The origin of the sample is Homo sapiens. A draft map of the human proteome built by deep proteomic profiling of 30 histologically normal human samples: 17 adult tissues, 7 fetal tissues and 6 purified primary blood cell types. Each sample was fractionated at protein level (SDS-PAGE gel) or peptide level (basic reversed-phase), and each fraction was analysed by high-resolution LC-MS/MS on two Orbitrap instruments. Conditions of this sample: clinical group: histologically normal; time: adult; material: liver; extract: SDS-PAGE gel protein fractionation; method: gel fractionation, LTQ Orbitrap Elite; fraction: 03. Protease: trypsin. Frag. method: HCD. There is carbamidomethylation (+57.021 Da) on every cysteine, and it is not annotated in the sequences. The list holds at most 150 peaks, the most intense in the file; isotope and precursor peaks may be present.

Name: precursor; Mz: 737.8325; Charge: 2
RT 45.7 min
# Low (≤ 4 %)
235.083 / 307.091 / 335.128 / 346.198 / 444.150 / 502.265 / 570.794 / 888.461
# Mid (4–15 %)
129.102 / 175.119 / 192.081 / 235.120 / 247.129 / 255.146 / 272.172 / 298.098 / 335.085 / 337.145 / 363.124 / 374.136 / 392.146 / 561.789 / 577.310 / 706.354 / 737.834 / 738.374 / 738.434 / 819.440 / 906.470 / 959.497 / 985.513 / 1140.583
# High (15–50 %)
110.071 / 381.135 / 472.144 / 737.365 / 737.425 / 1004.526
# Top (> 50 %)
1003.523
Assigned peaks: imm. H = 110.071, y1 = 175.119, int. HP = 235.120, y2-NH3 = 255.146, y2 = 272.172, int. CH = 298.098, a2 = 307.091, b2 = 335.085, a3 = 444.150, b3 = 472.144, y9++ = 502.265, y10-H2O++ = 561.789, y10++ = 570.794, y5 = 577.310, y6 = 706.354, p++ = 737.834, y7 = 819.440, y8-H2O = 888.461, y8 = 906.470, y9-H2O = 985.513, y9 = 1003.523, y9 isotope = 1004.526, y10 = 1140.583
Top hit: [Carbamyl]-MCHPSIEGFTPR
Confidence in the match: confident
Not ruled out: nothing close
Modified residues: carbamylation on the N-terminus
Chemical formula: C62H95N19O19S2
Mass error: +0.8 ppm
Intensity explained: 65%
Cleavages seen: 8 of 11
Precursor neutral mass: 1473.650 Da
Residues whose order the peaks leave open: M1-C2, G8-T10